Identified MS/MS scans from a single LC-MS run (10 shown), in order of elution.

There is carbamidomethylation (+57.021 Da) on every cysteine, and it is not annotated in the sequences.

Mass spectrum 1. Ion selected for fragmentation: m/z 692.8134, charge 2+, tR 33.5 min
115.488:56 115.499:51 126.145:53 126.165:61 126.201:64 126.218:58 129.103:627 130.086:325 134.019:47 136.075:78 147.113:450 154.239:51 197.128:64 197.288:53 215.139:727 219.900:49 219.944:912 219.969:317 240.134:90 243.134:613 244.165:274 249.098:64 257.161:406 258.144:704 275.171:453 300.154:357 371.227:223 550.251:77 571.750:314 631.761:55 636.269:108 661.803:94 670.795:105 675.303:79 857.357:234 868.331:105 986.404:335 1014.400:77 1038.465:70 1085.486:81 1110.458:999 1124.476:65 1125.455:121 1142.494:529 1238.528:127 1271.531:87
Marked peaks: 147.113 -> y1; 275.171 -> y2; 857.357 -> y7; 986.404 -> y8; 1142.494 -> y10; 571.750 -> y10²⁺; 1271.531 -> y11; 636.269 -> y11²⁺; 243.134 -> b2; 300.154 -> b3; 1110.458 -> b10; 129.103 -> y1-H2O; 130.086 -> y1-NH3; 257.161 -> y2-H2O; 258.144 -> y2-NH3; 1124.476 -> y10-H2O; 215.139 -> a2
Rank 1: LEGVETTNEDQK and a sodium ion in place of a proton (+21.982 Da), position not fixed by the fragments
Assignment confidence: 0.90
Alternatives: none

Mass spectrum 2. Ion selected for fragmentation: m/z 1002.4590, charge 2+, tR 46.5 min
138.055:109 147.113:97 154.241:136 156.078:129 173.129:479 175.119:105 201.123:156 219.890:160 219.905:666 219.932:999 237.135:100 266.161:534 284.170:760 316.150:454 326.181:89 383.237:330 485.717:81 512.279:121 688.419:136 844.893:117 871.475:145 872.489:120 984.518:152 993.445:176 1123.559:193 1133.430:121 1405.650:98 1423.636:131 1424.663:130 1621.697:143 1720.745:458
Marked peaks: 147.113 -> y1; 284.170 -> y2; 383.237 -> y3; 871.475 -> y8; 1123.559 -> y10; 1424.663 -> y13; 844.893 -> y15²⁺; 201.123 -> b2; 316.150 -> b3; 1133.430 -> b10; 1621.697 -> b15; 1720.745 -> b16; 266.161 -> y2-H2O; 173.129 -> a2; 993.445 -> prec-H2O²⁺; 237.135 -> internal VH
Rank 1: TVDYTADDHN[Deamidated]GFNAVVHK
Assignment confidence: 0.90
Alternatives: none
Formula: C87H126N24O31
Theoretical neutral mass: 2002.9021 Da
Bond coverage: 8 of 17

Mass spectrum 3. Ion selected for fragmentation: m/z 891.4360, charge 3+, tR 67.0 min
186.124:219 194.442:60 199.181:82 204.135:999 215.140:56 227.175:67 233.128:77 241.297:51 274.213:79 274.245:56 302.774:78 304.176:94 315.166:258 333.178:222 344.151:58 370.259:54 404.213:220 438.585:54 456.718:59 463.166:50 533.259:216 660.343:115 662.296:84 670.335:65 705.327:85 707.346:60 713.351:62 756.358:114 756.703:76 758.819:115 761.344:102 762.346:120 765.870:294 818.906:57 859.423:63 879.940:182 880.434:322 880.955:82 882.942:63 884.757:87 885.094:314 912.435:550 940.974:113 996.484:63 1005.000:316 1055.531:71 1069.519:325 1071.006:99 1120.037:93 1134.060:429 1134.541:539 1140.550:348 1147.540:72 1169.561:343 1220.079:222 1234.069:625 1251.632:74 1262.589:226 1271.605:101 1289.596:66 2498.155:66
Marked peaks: 204.135 -> y2; 333.178 -> y3; 404.213 -> y4; 533.259 -> y5; 662.296 -> y6; 765.870 -> y13²⁺; 879.940 -> y15²⁺; 304.176 -> b2; 660.343 -> b5; 912.435 -> b7; 456.718 -> b7²⁺; 1140.550 -> b9; 1005.000 -> b16²⁺; 1069.519 -> b17²⁺; 1134.060 -> b18²⁺; 1169.561 -> b19²⁺; 1234.069 -> b20²⁺; 1262.589 -> b21²⁺; 186.124 -> y2-H2O; 315.166 -> y3-H2O; 996.484 -> b16-NH3²⁺; 884.757 -> prec-H2O³⁺; 885.094 -> prec-NH3³⁺; 880.434 -> y15²⁺+i
Rank 1: FRNLEHDLDNLREQVEEEAEGK at M+2
Assignment confidence: 0.90
Alternatives: none
Formula: C112H176N34O42
Theoretical neutral mass: 2669.2681 Da
Bond coverage: 10 of 21

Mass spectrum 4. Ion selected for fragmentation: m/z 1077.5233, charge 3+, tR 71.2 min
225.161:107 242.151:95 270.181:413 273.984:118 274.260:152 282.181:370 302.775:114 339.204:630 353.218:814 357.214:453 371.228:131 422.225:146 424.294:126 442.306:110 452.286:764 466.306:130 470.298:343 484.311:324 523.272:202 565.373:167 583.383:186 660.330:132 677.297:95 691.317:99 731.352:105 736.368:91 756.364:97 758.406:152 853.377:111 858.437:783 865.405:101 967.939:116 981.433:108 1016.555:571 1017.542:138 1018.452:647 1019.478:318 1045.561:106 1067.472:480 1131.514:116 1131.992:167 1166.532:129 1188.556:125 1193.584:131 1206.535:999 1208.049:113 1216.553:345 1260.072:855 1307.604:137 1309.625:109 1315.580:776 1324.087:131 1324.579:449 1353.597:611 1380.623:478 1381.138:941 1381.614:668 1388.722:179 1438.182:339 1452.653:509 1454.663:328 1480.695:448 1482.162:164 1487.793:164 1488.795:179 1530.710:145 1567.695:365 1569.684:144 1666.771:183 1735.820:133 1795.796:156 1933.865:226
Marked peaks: 422.225 -> y4; 523.272 -> y5; 660.330 -> y6; 858.437 -> y8; 1018.452 -> y9; 1206.535 -> y11; 1353.597 -> y12; 677.297 -> y12²⁺; 1452.653 -> y13; 1567.695 -> y14; 1666.771 -> y15; 1795.796 -> y16; 1131.514 -> y20²⁺; 1216.553 -> y22²⁺; 1260.072 -> y23²⁺; 1324.087 -> y24²⁺; 1380.623 -> y25²⁺; 1480.695 -> y27²⁺; 270.181 -> b3; 357.214 -> b4; 470.298 -> b5; 583.383 -> b6; 1208.049 -> y22-NH3²⁺; 1315.580 -> y24-NH3²⁺; 339.204 -> b4-H2O; 452.286 -> b5-H2O; 565.373 -> b6-H2O; 442.306 -> a5; 242.151 -> internal LQ; 1324.579 -> y24²⁺+i
Rank 1: AVVSLLQSGIEAEHEVDVFGMCPTHTSTSK at M+1
Assignment confidence: 0.98
Alternatives: none
Formula: C138H221N37O48S2
Theoretical neutral mass: 3228.5431 Da
Bond coverage: 18 of 29

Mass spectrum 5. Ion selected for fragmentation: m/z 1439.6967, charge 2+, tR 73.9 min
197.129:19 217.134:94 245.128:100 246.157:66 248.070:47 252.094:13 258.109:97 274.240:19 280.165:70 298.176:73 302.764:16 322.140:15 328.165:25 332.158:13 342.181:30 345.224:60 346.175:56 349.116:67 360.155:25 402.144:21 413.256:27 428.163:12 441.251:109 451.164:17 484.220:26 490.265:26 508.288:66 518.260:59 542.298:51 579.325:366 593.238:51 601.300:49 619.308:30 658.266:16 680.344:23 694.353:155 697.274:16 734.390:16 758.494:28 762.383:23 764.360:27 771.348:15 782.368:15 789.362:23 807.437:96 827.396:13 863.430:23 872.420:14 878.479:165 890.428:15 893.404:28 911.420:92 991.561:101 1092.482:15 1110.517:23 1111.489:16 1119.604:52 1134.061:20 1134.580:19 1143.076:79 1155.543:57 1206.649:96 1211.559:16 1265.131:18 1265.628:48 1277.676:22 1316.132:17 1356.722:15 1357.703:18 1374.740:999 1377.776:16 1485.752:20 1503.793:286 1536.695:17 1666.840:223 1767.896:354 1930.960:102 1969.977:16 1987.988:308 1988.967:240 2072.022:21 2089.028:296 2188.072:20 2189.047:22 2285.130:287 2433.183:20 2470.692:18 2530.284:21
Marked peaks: 246.157 -> y2; 345.224 -> y3; 508.288 -> y4; 579.325 -> y5; 694.353 -> y6; 807.437 -> y7; 878.479 -> y8; 991.561 -> y9; 1119.604 -> y10; 1206.649 -> y11; 1277.676 -> y12; 1374.740 -> y13; 1503.793 -> y14; 1666.840 -> y15; 1767.896 -> y16; 1930.960 -> y17; 1987.988 -> y18; 2089.028 -> y19; 2188.072 -> y20; 2285.130 -> y21; 1143.076 -> y21²⁺; 1265.131 -> y23²⁺; 248.070 -> b2; 349.116 -> b3; 593.238 -> b5; 789.362 -> b7; 1211.559 -> b11; 1356.722 -> y13-H2O; 1357.703 -> y13-NH3; 1485.752 -> y14-H2O; 1969.977 -> y18-H2O; 2072.022 -> y19-NH3; 1134.061 -> y21-H2O²⁺; 1134.580 -> y21-NH3²⁺; 428.163 -> b4-H2O; 771.348 -> b7-H2O; 1092.482 -> b10-H2O; 197.129 -> internal PV; 217.134 -> internal PF-CO; 245.128 -> internal PF; 280.165 -> internal PVT-H2O; 298.176 -> internal PVT; 322.140 -> internal TGY; 328.165 -> internal TPF-H2O; 342.181 -> internal PFP; 346.175 -> internal TPF; 441.251 -> internal PFPV; 518.260 -> internal PVTGY; 542.298 -> internal PFPVT; 619.308 -> internal PVTGYT; 1265.628 -> y23²⁺+i
Rank 1: SCTPFPVTGYTYEPASQLALDAYVAR at M+1
Assignment confidence: 0.99
Alternatives: none
Formula: C130H193N31O41S
Theoretical neutral mass: 2876.3691 Da
Bond coverage: 22 of 25

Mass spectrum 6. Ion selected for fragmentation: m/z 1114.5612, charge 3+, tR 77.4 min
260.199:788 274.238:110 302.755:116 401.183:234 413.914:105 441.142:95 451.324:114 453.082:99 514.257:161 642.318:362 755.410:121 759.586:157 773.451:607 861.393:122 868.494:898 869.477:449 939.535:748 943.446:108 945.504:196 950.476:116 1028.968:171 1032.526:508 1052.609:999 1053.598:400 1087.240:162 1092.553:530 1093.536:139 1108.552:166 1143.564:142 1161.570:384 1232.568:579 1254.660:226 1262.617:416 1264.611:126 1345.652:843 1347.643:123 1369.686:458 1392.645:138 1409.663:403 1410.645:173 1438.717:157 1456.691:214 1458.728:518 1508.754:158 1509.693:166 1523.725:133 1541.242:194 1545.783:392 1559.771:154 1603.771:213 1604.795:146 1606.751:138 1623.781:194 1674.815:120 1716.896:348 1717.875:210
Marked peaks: 260.199 -> y2; 773.451 -> y6; 945.504 -> y8; 1032.526 -> y9; 1161.570 -> y10; 1262.617 -> y11; 1409.663 -> y12; 1623.781 -> y14; 401.183 -> b3; 514.257 -> b4; 642.318 -> b5; 755.410 -> b6; 868.494 -> b7; 939.535 -> b8; 1052.609 -> b9; 1254.660 -> b11; 1369.686 -> b12; 1603.771 -> b14; 1716.896 -> b15; 1143.564 -> y10-H2O; 1345.652 -> y12-CH4SO; 1392.645 -> y12-NH3; 1606.751 -> y14-NH3; 1438.717 -> b13-H2O; 1092.553 -> prec-CH4SO³⁺
Rank 1: REDLQLIAISDDSFLTLM[Oxidation]TESGDLREDLK at M+2
Assignment confidence: 0.99
Alternatives: none
Formula: C142H235N37O53S
Theoretical neutral mass: 3338.6552 Da
Bond coverage: 18 of 28

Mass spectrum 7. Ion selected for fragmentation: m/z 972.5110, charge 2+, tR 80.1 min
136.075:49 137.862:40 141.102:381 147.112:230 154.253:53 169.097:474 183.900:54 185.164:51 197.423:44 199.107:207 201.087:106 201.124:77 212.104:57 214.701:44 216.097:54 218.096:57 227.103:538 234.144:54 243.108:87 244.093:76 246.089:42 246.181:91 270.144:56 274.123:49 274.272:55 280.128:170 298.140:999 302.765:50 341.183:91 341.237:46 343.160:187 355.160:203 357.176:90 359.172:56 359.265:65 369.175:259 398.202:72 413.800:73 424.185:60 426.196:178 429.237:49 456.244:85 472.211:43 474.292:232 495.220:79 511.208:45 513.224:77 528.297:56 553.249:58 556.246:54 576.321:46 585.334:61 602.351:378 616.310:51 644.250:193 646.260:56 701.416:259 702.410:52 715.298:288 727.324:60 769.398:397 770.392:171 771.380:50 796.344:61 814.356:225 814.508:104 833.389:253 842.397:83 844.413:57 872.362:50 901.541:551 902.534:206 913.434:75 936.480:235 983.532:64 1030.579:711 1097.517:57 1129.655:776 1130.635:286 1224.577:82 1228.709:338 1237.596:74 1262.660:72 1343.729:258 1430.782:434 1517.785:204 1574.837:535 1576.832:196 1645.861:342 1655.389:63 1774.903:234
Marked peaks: 147.112 -> y1; 246.181 -> y2; 359.265 -> y3; 474.292 -> y4; 602.351 -> y5; 701.416 -> y6; 814.508 -> y7; 901.541 -> y8; 1030.579 -> y9; 1129.655 -> y10; 1228.709 -> y11; 1343.729 -> y12; 1430.782 -> y13; 1517.785 -> y14; 1574.837 -> y15; 1645.861 -> y16; 1774.903 -> y17; 936.480 -> y18²⁺; 169.097 -> b2; 298.140 -> b3; 369.175 -> b4; 426.196 -> b5; 513.224 -> b6; 715.298 -> b8; 814.356 -> b9; 913.434 -> b10; 585.334 -> y5-NH3; 280.128 -> b3-H2O; 495.220 -> b6-H2O; 796.344 -> b9-H2O; 1224.577 -> b13-H2O; 141.102 -> a2; 270.144 -> a3; 341.183 -> a4; 398.202 -> a5; 199.107 -> internal PE-CO; 201.087 -> internal EA; 201.124 -> internal SL; 216.097 -> internal AGS; 227.103 -> internal PE; 244.093 -> internal QD; 343.160 -> internal VQD; 355.160 -> internal PEAG; 357.176 -> internal QDL; 429.237 -> internal VESL; 456.244 -> internal LVQD
Rank 1: APEAGSSDVVESLVQDLVK at M+1
Assignment confidence: 0.90
Alternatives: none
Formula: C83H139N21O32
Theoretical neutral mass: 1941.9895 Da
Bond coverage: 18 of 18

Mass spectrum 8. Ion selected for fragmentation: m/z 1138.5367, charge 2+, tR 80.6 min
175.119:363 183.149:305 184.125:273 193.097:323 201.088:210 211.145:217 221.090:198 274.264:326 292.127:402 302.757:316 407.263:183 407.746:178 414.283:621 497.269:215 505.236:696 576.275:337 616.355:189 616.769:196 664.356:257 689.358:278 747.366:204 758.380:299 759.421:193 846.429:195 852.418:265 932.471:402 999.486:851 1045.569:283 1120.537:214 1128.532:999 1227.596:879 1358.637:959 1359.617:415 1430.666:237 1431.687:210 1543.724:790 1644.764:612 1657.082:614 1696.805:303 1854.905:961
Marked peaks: 175.119 -> y1; 505.236 -> y4; 576.275 -> y5; 689.358 -> y6; 852.418 -> y7; 999.486 -> y8; 1128.532 -> y9; 1227.596 -> y10; 1358.637 -> y11; 1543.724 -> y13; 1644.764 -> y14; 1854.905 -> y16; 221.090 -> b2; 292.127 -> b3; 193.097 -> a2; 183.149 -> internal PL-CO; 201.088 -> internal AE; 211.145 -> internal PL; 497.269 -> internal PLTNA
Rank 1: GYAEPLTNAMVEFYLASQDR at M+1
Assignment confidence: 0.99
Alternatives: none
Formula: C101H151N25O33S
Theoretical neutral mass: 2274.0627 Da
Bond coverage: 14 of 19

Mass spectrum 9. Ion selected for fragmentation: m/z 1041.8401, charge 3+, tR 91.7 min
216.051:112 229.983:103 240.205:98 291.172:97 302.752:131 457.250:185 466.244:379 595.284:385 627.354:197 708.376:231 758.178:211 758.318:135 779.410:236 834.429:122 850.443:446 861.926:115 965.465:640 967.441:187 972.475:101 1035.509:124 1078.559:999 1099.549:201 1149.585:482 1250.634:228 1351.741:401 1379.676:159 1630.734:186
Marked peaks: 466.244 -> y4; 595.284 -> y5; 708.376 -> y6; 779.410 -> y7; 850.443 -> y8; 965.465 -> y9; 1078.559 -> y10; 1149.585 -> y11; 1250.634 -> y12; 1379.676 -> y13; 457.250 -> b4; 627.354 -> b6; 1099.549 -> b10; 1630.734 -> b15; 1035.509 -> prec-H2O³⁺
Rank 1: M[Oxidation]PVIGIGTWQASDEEIETAIDAALEAGYR at M+1
Assignment confidence: 0.98
Alternatives: none
Formula: C136H212N34O48S
Theoretical neutral mass: 3121.4914 Da
Bond coverage: 14 of 28

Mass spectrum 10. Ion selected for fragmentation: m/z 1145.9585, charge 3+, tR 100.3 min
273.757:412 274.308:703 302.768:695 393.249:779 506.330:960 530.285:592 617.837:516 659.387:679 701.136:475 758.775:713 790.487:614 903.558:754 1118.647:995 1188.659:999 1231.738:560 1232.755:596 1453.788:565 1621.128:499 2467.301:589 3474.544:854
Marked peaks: 393.249 -> y3; 506.330 -> y4; 790.487 -> y7; 903.558 -> y8; 1118.647 -> y10; 1231.738 -> y11; 530.285 -> b5; 1188.659 -> b11; 659.387 -> internal PPIHIT
Rank 1: LTSDLPPIHITPPSMGSVLDMLNTINGILFVK at M+2
Assignment confidence: 0.90
Alternatives: none
Formula: C156H257N37O45S2
Theoretical neutral mass: 3432.8401 Da
Bond coverage: 8 of 31

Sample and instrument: Sample source (organism): Drosophila melanogaster. Sample details: material: flight muscle. Digestion enzyme: trypsin. Mass spectrometer Q Exactive HF, fragmentation HCD.